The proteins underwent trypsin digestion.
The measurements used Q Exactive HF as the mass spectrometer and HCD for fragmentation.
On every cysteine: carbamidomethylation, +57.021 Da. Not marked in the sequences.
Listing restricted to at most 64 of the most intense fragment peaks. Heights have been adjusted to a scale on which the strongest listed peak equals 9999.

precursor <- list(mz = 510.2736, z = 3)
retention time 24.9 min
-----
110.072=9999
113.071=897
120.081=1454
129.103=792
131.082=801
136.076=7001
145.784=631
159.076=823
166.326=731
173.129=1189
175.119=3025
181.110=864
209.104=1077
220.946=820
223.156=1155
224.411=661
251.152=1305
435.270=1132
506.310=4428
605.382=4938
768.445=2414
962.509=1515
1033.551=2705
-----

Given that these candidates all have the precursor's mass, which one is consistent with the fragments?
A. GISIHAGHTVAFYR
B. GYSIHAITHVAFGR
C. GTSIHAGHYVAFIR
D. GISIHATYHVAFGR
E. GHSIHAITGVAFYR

GTSIHAGHYVAFIR (C).

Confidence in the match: very high, 99%
Assigned peaks: 110.072 immonium H | 120.081 immonium F | 131.082 a2 | 136.076 immonium Y | 159.076 b2 | 175.119 y1 | 181.110 int. HA-CO | 209.104 int. HA | 223.156 int. IH-CO | 251.152 int. IH | 435.270 y3 | 506.310 y4 | 605.382 y5 | 768.445 y6 | 962.509 y8 | 1033.551 y9